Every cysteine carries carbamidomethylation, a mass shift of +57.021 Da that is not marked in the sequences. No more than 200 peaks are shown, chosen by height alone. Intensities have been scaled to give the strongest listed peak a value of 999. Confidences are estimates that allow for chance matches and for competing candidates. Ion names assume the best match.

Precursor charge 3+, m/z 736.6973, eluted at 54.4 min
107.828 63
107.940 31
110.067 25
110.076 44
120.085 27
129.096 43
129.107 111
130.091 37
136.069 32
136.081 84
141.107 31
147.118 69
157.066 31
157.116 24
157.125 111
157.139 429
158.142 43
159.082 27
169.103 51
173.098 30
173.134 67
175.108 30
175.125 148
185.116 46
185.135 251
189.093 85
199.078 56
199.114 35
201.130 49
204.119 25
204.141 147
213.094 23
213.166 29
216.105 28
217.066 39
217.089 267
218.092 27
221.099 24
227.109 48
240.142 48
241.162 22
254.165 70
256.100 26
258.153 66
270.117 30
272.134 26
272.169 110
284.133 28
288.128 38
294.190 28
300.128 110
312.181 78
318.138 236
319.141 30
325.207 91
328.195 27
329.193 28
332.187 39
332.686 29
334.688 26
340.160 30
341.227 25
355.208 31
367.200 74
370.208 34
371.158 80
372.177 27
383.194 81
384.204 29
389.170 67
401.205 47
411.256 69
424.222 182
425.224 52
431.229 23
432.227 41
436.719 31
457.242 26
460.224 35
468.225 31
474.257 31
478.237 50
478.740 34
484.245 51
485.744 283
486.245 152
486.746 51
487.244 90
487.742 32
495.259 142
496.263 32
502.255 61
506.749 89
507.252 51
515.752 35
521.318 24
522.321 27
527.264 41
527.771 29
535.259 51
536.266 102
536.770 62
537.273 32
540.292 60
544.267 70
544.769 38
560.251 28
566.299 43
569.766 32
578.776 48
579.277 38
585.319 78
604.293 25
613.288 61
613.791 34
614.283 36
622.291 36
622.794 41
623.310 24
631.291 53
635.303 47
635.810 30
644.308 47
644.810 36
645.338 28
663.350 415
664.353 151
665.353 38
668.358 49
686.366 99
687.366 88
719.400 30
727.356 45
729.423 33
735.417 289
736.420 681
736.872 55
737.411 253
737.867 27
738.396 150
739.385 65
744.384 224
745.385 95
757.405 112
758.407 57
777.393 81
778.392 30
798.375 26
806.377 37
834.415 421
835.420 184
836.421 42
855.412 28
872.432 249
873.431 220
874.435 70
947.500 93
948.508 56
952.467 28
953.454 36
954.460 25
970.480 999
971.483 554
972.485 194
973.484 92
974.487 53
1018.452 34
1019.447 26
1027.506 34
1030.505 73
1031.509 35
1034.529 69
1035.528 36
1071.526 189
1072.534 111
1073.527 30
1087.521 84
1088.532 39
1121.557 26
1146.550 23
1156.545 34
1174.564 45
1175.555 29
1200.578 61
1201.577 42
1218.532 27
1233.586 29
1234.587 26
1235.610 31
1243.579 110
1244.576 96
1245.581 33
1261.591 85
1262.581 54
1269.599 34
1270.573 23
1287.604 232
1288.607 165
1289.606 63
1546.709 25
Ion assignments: y3 +YGK 367.200; y4 +G 424.222; y5 +A 495.259; y6 +A 566.299; y7 +P 663.350; y8 +N 777.393; y9 +G 834.415; y10 +I 947.500; y10^2 474.257; y11 +S 1034.529; y12 +S 1121.557; y14 +GG 1235.610; b2 +RP 254.165; b5 +APY 585.319; b6 +T 686.366; b7 +A 757.405; b8 +D 872.432; b8^2 436.719; b10 +TG 1030.505; b10^2 515.752; b11 +G 1087.521; b11^2 544.267; b12 +S 1174.564; b13 +S 1261.591; b13^2 631.291; y5-NH3 478.237; b6-H2O 668.358; b8-NH3 855.412; b10-H2O^2 506.749; b11-H2O^2 535.259; b12-H2O 1156.545; b12-H2O^2 578.776; b13-H2O 1243.579; b13-H2O^2 622.291; internal-TADT 389.170; internal-PAAGY 460.224; y4 isotope 425.224; y5 isotope 496.263; b10-H2O^2 isotope 507.252; b11^2 isotope 544.769; b12-H2O^2 isotope 579.277; b13-H2O^2 isotope 622.794; y7 isotope 664.353; y7 2nd isotope 665.353; b6 isotope 687.366; b7 isotope 758.407; y8 isotope 778.392; y9 isotope 835.420; y9 2nd isotope 836.421; b8 isotope 873.431; b8 2nd isotope 874.435; y10 isotope 948.508; b10 isotope 1031.509; y11 isotope 1035.528; b11 isotope 1088.532; b13-H2O isotope 1244.576; b13-H2O 2nd isotope 1245.581
Match: RPAPYTADTGGSSIGNPAAGYGK, probability 99%
PTMs: none
Formula: C95H146N28O33
Mass error: +4.2 ppm
Intensity explained: 30%
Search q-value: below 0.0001
Protein match: Mannan endo-1,6-alpha-mannosidase DCW1 (DCW1, Q5AD78)
Taxon: Candida albicans
Neutral mass: 2207.070 Da

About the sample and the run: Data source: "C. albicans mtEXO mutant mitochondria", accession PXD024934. organism=Candida albicans. Recorded for this sample: material: isolated mitochondria; extract: FASP trypsin digest. Protein digestion was performed with trypsin. Instrument: LTQ Orbitrap Elite (fragmentation by HCD).